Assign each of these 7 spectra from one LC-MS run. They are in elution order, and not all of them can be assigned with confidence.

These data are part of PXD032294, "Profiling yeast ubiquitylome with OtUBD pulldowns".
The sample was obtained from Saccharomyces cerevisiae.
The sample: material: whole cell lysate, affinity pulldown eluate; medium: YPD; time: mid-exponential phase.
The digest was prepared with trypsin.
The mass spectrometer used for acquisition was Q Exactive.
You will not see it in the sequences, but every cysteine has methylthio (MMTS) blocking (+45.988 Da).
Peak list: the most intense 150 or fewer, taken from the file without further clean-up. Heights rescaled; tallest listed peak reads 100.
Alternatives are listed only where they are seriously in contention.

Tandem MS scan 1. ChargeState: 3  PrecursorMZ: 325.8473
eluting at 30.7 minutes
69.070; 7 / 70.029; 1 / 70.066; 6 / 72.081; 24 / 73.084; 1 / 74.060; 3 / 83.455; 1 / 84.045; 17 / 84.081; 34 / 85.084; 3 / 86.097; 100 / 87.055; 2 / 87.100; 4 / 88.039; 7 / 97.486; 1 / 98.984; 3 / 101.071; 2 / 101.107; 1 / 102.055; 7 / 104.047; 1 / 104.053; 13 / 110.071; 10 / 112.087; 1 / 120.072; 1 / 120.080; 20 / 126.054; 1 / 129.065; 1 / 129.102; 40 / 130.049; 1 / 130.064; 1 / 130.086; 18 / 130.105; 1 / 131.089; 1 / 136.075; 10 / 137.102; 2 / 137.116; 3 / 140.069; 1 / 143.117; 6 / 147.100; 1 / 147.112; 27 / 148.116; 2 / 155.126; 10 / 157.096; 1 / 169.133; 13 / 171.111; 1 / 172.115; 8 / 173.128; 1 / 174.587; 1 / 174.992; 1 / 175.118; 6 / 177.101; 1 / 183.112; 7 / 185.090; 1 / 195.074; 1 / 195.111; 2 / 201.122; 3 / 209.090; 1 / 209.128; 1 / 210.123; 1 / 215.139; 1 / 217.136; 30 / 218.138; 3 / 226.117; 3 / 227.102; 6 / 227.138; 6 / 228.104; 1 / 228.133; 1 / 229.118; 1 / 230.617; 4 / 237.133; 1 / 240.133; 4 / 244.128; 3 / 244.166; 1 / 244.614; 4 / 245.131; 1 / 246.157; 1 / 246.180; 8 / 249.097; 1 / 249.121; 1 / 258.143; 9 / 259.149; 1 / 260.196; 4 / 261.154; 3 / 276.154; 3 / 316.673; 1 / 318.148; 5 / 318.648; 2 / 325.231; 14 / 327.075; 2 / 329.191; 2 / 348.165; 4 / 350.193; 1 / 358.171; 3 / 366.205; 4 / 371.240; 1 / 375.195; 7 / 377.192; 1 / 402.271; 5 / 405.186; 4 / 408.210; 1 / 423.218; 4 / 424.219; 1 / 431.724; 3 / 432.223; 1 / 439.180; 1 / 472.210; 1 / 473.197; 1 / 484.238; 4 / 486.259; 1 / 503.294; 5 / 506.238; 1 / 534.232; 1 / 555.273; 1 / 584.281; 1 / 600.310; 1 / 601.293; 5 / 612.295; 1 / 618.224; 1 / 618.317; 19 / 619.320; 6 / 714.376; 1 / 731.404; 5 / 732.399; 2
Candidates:
  IMIDKNNK 99%
Molecular formula: C41H74N12O13S; Precursor mass error: -1.9 ppm; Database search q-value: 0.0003
Ions assigned: immonium L/I (86.097); y1-18 (129.102); immonium K-17 (84.081); a2 (217.136); y1 (147.112); y5 (618.317); y1-17 (130.086); immonium M (104.053); y3 (375.195); immonium D (88.039); y5+i (619.320); y6 (731.404); y4 (503.294); y5-17 (601.293); y6(2+) (366.205); immonium L/I+i (87.100); y7(2+) (431.724); y1(2+) (74.060); immonium K-17+i (85.084); y2-17 (244.128); y3-17 (358.171); a2+i (218.138); y2 (261.154); int(ID-28) (201.122); y1+i (148.116); immonium N (87.055); y6-17 (714.376); int(MI) (245.131); y7(2+)+i (432.223); immonium K (101.107); y4-17 (486.259); y5-18 (600.310); int(DKNN) (472.210); y1-17+i (131.089); int(ID) (229.118)

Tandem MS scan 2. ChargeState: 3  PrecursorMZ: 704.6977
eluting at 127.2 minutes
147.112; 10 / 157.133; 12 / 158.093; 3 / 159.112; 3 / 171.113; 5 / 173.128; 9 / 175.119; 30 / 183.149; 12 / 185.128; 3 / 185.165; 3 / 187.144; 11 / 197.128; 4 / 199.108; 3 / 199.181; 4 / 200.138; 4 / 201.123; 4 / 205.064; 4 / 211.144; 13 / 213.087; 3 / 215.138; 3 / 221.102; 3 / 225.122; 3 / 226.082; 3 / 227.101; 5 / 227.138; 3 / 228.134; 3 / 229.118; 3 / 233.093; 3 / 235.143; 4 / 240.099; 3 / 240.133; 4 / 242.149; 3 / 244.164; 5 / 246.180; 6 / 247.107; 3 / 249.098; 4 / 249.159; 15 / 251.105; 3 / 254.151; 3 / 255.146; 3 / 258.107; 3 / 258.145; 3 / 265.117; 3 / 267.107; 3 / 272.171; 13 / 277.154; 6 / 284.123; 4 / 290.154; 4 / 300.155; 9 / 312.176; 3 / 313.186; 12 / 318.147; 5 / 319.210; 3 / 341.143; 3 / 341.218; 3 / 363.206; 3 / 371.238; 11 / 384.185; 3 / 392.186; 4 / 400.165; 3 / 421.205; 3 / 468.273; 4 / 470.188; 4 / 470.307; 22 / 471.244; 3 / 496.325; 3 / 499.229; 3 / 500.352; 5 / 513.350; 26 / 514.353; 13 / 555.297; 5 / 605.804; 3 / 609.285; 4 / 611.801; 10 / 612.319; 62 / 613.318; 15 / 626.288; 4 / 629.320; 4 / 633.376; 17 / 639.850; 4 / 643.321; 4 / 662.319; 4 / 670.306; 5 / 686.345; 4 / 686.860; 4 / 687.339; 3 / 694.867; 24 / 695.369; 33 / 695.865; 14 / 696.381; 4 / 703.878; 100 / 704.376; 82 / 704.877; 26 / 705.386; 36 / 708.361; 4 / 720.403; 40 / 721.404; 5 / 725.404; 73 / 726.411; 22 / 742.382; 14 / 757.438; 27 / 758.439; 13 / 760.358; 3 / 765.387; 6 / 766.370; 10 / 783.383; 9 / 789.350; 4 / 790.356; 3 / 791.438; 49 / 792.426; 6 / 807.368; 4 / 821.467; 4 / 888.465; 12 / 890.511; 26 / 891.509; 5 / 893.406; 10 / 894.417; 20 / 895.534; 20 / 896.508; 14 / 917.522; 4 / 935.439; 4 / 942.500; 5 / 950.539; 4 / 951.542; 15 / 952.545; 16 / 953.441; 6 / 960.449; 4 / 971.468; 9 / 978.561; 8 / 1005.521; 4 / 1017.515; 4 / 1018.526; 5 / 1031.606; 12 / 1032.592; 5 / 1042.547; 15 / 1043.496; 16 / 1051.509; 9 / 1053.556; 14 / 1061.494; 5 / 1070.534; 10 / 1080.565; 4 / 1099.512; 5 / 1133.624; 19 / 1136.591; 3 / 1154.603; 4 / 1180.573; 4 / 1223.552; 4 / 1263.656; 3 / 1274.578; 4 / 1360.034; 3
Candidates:
  LPENESLSTVM(+15.99)GILGSGVHR 99%
Molecular formula: C89H150N26O31S; Precursor mass error: +1.5 ppm; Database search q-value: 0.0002
Ions assigned: y7 (725.404); y6 (612.319); y1 (175.119); y7+i (726.411); y6+i (613.318); y10 (1042.547); b2 (211.144); a2 (183.149); b7-17 (766.370); b10 (1070.534); b7 (783.383); b9 (971.468); b7-18 (765.387); y5 (555.297); int(M(+15.99)GI) (318.147); b6 (670.306); y8-17 (821.467); int(LGS-18) (240.133); b12 (1274.578); int(PENE) (470.188); y4 (468.273); y2 (312.176); int(PEN) (341.143); y1-17 (158.093); y7(2+) (363.206); int(LGS) (258.145); int(GILG) (341.218)

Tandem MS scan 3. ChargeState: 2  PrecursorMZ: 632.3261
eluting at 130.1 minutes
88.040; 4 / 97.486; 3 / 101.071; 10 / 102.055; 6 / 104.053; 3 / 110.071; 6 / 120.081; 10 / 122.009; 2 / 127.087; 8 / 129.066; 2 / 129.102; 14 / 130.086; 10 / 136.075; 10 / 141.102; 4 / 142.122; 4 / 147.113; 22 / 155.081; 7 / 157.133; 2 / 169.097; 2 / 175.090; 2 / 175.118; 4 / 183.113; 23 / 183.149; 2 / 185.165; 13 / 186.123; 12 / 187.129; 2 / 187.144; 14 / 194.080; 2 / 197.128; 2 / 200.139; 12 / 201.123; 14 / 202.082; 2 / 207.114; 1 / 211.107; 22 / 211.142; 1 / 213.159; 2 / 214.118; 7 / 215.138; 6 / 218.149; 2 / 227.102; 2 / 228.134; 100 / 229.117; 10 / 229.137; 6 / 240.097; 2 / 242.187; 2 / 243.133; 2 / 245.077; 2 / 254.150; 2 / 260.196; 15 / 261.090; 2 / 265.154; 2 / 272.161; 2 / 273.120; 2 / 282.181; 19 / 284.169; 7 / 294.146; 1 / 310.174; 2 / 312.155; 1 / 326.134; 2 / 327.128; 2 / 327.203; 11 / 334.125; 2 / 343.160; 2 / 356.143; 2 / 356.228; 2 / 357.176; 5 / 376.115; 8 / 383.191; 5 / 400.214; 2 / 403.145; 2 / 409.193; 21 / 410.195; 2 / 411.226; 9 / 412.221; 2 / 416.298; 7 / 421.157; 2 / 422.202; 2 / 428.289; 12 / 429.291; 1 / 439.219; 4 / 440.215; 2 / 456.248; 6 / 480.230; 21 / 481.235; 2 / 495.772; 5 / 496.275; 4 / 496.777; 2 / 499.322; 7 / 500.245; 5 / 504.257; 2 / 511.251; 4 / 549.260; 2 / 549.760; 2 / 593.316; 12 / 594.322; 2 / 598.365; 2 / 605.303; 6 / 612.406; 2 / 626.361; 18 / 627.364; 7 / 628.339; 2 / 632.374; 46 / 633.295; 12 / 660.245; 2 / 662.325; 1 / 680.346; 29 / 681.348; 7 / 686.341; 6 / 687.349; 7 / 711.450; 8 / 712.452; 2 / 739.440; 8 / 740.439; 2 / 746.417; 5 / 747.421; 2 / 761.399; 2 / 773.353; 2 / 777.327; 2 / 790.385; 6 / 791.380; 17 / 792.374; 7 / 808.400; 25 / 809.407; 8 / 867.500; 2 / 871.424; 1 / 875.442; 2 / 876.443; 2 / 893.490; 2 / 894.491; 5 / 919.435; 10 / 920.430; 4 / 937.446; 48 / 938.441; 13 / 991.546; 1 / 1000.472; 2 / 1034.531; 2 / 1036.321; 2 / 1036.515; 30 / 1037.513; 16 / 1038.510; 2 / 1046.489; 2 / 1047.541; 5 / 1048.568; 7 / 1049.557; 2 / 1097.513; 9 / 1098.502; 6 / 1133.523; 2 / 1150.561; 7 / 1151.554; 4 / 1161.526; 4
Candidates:
  LNVEQSLACLK 99%
Molecular formula: C53H94N14O17S2; Precursor mass error: +1.1 ppm; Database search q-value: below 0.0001
Ions assigned: b2 (228.134); y8 (937.446); y9 (1036.515); y6 (680.346); y7 (808.400); int(SL-18) (183.113); b2-17 (211.107); y1 (147.113); y4 (480.230); y3 (409.193); y7-17 (791.380); y9+i (1037.513); y2 (260.196); y1-18 (129.102); int(SL) (201.123); y8+i (938.441); int(NV-28) (186.123); a2 (200.139); y5 (593.316); b3 (327.203); int(VE) (229.117); immonium Q (101.071); y8-18 (919.435); y1-17 (130.086); y7+i (809.407); y6+i (681.348); y10 (1150.561); int(NV) (214.118); b4 (456.248); b2+i (229.137); immonium E (102.055); int(VEQ) (357.176); b4-17 (439.219); y4+i (481.235); int(SLAC) (421.157); b3-17 (310.174); int(LAC) (334.125); int(SLA) (272.161); y10-17 (1133.523); y3+i (410.195); int(SLA-18) (254.150); int(NVE) (343.160); int(NV-28)+i (187.129); y9+2i (1038.510); y2-18 (242.187); y5+i (594.322)

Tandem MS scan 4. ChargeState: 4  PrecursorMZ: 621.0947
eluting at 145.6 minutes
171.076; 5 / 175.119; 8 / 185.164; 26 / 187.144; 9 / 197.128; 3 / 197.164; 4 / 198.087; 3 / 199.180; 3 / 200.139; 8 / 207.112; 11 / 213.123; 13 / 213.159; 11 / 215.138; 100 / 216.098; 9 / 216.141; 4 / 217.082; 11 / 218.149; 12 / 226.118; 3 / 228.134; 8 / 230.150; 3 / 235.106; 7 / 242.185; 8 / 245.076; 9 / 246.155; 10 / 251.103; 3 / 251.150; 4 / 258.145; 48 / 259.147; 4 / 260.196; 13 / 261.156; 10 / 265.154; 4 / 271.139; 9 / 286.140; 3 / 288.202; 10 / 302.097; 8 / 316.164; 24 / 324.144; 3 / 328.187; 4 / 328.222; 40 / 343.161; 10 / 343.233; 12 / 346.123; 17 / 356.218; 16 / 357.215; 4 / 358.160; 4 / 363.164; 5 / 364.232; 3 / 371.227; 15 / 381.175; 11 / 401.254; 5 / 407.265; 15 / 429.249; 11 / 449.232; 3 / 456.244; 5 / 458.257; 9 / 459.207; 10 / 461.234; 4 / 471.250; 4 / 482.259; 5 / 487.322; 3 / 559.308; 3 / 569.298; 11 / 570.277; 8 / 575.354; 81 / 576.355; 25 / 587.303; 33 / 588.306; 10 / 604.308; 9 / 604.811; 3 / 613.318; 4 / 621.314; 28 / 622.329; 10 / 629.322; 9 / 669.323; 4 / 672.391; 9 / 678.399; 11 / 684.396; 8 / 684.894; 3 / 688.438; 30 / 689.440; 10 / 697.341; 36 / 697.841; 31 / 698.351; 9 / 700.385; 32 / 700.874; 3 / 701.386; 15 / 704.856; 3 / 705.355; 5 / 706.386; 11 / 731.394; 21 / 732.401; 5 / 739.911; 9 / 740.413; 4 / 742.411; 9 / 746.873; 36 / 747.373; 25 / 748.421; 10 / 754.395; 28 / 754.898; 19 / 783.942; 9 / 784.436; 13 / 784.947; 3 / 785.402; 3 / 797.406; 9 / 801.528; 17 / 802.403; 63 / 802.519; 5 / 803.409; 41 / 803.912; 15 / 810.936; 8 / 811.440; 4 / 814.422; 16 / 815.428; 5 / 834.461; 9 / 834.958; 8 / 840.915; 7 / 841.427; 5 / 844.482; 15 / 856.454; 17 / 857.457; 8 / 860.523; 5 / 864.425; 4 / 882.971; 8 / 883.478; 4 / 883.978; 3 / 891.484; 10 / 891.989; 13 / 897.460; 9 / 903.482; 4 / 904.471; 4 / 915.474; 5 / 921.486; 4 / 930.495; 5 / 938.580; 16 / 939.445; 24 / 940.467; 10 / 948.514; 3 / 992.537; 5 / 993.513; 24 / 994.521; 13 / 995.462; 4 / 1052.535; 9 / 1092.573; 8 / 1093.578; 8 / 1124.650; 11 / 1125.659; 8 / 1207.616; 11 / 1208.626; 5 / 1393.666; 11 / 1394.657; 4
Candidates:
  KLTDEINTAQDKWHLLPAFLK 99%
Molecular formula: C115H181N29O32; Precursor mass error: +2.8 ppm; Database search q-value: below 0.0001
Ions assigned: y5 (575.354); b5 (587.303); b6 (700.385); y6 (688.438); y5+i (576.355); b17-18(2+) (993.513); int(PAF) (316.164); y7 (801.528); int(TDE) (346.123); b7 (814.422); y8 (938.580); y3 (407.265); b6+i (701.386); y2 (260.196); y15(2+)+i (891.989); b3 (343.233); int(LPAF) (429.249); b5-18 (569.298); y9 (1124.650); int(LTDE) (459.207); b5+i (588.306); y12(2+) (748.421); y6+i (689.440); y15(2+) (891.484); y13(2+) (783.942); y14(2+) (834.461); a6 (672.391); b7-17 (797.406); b15(2+) (897.460); b4 (458.257); y12-17(2+) (739.911); y14(2+)+i (834.958); b2 (242.185); b5-17 (570.277); y9+i (1125.659); y15-17(2+) (882.971); y11(2+) (684.396); b14(2+) (840.915); b7+i (815.428); b8 (915.474); y12-17(2+)+i (740.413); int(DEI) (358.160); y15-17(2+)+i (883.478); a5 (559.308); y15-17(2+)+2i (883.978); y11(2+)+i (684.894); int(HLL) (364.232); b8-18(2+) (449.232)

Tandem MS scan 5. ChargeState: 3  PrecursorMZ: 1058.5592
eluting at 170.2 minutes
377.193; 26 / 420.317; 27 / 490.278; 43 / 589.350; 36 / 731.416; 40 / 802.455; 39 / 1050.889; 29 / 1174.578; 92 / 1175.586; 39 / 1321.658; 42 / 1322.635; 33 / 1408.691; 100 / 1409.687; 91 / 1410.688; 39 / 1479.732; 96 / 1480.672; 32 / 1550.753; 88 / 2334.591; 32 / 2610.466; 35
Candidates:
  VTTVANQLLPFGTPAIAASFDQEAAAVLMAR 90%
Molecular formula: C142H229N37O43S; Precursor mass error: -1.0 ppm; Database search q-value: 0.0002
Ions assigned: y13 (1408.691); y14 (1479.732); y11 (1174.578); y13+i (1409.687); y15 (1550.753); y4 (490.278); y12 (1321.658); y7 (731.416); y11+i (1175.586); y13+2i (1410.688); y8 (802.455); y5 (589.350); y3 (377.193)

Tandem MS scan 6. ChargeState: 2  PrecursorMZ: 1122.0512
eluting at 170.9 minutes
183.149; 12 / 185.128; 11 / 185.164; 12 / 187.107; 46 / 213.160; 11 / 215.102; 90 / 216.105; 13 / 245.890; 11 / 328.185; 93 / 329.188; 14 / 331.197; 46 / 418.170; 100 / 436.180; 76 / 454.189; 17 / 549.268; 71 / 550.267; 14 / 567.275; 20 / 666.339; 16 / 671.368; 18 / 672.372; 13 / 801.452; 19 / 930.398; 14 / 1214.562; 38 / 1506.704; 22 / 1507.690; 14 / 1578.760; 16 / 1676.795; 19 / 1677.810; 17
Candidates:
  (-17.03)-QPGSTIVAGDIMAIMTLDDPSK 60%
Ions assigned: b5-18 (436.180); b6-18 (549.268); y3 (331.197); y14 (1506.704); b6 (567.275); y16 (1676.795); y16+i (1677.810); b5 (454.189); b7 (666.339); b6-18+i (550.267)

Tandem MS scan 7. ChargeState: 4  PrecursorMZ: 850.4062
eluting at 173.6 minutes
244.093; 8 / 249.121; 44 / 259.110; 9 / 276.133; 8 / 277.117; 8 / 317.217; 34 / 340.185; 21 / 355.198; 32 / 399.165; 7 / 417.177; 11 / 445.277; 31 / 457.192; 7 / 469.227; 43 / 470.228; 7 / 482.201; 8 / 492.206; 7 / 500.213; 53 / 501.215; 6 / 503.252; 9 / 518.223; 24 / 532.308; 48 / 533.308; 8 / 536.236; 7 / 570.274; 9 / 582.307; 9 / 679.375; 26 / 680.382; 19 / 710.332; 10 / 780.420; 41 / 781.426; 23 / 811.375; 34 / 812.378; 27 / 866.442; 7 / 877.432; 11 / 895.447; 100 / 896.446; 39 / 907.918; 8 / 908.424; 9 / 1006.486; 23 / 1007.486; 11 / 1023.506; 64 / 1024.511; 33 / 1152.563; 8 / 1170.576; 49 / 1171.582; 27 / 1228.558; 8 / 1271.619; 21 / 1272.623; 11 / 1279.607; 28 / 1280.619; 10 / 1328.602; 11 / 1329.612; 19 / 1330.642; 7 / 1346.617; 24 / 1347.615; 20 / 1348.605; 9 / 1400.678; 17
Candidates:
  EFGTTPEKPEETPLEELAETFQDTFSGALGK 90%
Molecular formula: C151H228N34O55; Precursor mass error: -3.9 ppm; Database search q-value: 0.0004
Ions assigned: y9 (895.447); y10 (1023.506); y11 (1170.576); y6 (532.308); a2 (249.121); int(PLEE) (469.227); y8 (780.420); y9+i (896.446); y3 (317.217); y10+i (1024.511); int(PEK) (355.198); y5 (445.277); y11+i (1171.582); y7 (679.375); b12 (1346.617); b5-18 (518.223); y8+i (781.426); y10-17 (1006.486); y7(2+) (340.185); y12 (1271.619); b12+i (1347.615); y7+i (680.382); y13 (1400.678); b4-18 (417.177); y12+i (1272.623); y10-17+i (1007.486); y9-18 (877.432); b12-18 (1328.602); int(PEKPEE) (710.332); b16(2+)+i (908.424); y10-18(2+) (503.252); int(PLEEL) (582.307); b2-18 (259.110); int(QD) (244.093); b16(2+) (907.918); int(FQ) (276.133); y6+i (533.308); y11-18 (1152.563); b2 (277.117); int(PEET) (457.192); int(PLEE)+i (470.228); b5 (536.236); int(TFQD) (492.206)